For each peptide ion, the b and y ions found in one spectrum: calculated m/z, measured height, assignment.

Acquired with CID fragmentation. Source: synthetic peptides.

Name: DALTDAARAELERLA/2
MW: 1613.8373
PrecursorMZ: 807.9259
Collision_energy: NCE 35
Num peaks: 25
300.155 1 b3
359.240 4 y3
479.277 2 y8²⁺
488.283 1 y4
514.796 35 y9²⁺
516.230 1 b5
550.315 11 y10²⁺
564.288 1 b11²⁺
587.267 1 b6
601.367 9 y5
628.810 2 b12²⁺
658.304 2 b7
706.860 23 b13²⁺
714.894 100 y13²⁺
730.409 3 y6
750.412 12 y14²⁺
763.402 25 b14²⁺
801.446 2 y7
885.442 1 b9
957.548 1 y8
1014.485 8 b10
1028.585 1 y9
1127.569 2 b11
1256.612 5 b12
1412.713 1 b13

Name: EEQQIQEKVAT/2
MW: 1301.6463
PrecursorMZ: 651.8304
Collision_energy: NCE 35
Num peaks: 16
191.103 2 y2
259.092 1 b2
387.151 4 b3
418.266 3 y4
507.249 9 b8²⁺
522.788 3 y9²⁺
547.309 14 y5
556.783 45 b9²⁺
587.309 4 y10²⁺
592.301 100 b10²⁺
628.294 15 b5
675.367 4 y6
756.352 5 b6
885.395 6 b7
1013.490 3 b8
1112.558 15 b9

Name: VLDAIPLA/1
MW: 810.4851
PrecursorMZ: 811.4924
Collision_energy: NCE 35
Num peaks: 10
300.192 41 y3
328.187 8 b3
399.224 30 b4
413.276 15 y4
484.313 21 y5
512.308 100 b5
599.340 2 y6
609.361 6 b6
712.424 2 y7
722.445 19 b7

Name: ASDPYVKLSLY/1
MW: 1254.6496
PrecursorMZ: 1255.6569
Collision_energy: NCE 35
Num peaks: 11
534.219 6 b5
623.376 27 y5
633.288 42 b6
722.445 10 y6
761.383 6 b7
874.467 65 b8
961.499 37 b9
982.561 100 y8
1074.583 76 b10
1097.588 3 y9
1184.620 1 y10

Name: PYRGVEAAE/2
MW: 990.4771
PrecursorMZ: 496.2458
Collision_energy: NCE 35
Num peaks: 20
148.060 15 y1
219.098 23 y2
261.123 2 b2
287.161 4 b5²⁺
290.135 7 y3
351.682 35 b6²⁺
366.188 1 y7²⁺
387.201 67 b7²⁺
417.224 14 b3
419.177 10 y4
422.719 100 b8²⁺
474.246 16 b4
518.246 3 y5
573.314 24 b5
575.267 4 y6
702.357 40 b6
731.368 9 y7
773.394 60 b7
844.431 90 b8
894.432 3 y8

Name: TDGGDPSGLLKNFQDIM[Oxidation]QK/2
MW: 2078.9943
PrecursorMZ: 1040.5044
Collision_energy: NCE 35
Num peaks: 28
422.207 4 y3
446.152 1 b5
535.291 9 y4
584.295 1 y9²⁺
650.318 3 y5
651.820 1 b13²⁺
697.379 1 y11²⁺
725.890 1 y12²⁺
778.376 2 y6
800.342 4 b9
817.932 100 y14²⁺
829.905 2 b16²⁺
903.956 1 y16²⁺
913.426 5 b10
925.445 6 y7
932.467 46 y17²⁺
967.452 2 b18²⁺
989.981 1 y18²⁺
1155.564 2 b12
1167.583 7 y9
1280.667 6 y10
1302.632 2 b13
1430.691 3 b14
1450.772 2 y12
1545.718 9 b15
1634.857 2 y14
1658.802 4 b16
1805.837 1 b17

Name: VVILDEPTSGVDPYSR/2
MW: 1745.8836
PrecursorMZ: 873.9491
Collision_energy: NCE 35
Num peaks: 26
262.151 1 y2
312.228 5 b3
425.312 5 b4
522.267 52 y4
539.762 2 y10²⁺
540.339 8 b5
637.294 40 y5
669.382 30 b6
718.339 18 y13²⁺
736.362 5 y6
766.435 2 b7
774.881 38 y14²⁺
793.384 20 y7
880.416 5 y8
954.514 9 b9
981.464 4 y9
1011.536 4 b10
1078.516 100 y10
1110.604 29 b11
1207.559 24 y11
1225.631 22 b12
1322.586 31 y12
1435.670 13 y13
1485.747 4 b14
1548.754 3 y14
1572.779 1 b15

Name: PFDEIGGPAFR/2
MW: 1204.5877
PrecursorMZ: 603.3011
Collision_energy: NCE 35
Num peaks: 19
175.119 4 y1
245.128 23 b2
322.187 9 y2
359.206 3 y7²⁺
360.155 62 b3
393.224 2 y3
481.241 2 y9²⁺
489.198 90 b4
490.277 40 y4
547.299 69 y5
554.775 4 y10²⁺
659.304 11 b6
716.325 6 b7
717.404 75 y7
846.447 32 y8
884.415 4 b9
961.474 100 y9
1031.483 9 b10
1108.542 16 y10

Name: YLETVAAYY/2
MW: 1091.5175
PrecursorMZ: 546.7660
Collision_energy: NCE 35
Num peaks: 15
182.081 67 y1
277.155 31 b2
345.145 52 y2
406.197 11 b3
416.182 42 y3
487.219 73 y4
507.245 29 b4
586.287 5 y5
606.313 56 b5
677.350 44 b6
687.335 7 y6
748.388 50 b7
816.377 7 y7
911.451 100 b8
929.461 16 y8

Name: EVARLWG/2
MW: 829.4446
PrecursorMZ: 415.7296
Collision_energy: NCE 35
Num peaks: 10
229.118 25 b2
262.119 100 y2
300.155 38 b3
301.674 25 y5²⁺
375.203 50 y3
378.214 38 b6²⁺
456.257 25 b4
531.304 25 y4
569.341 12 b5
602.341 62 y5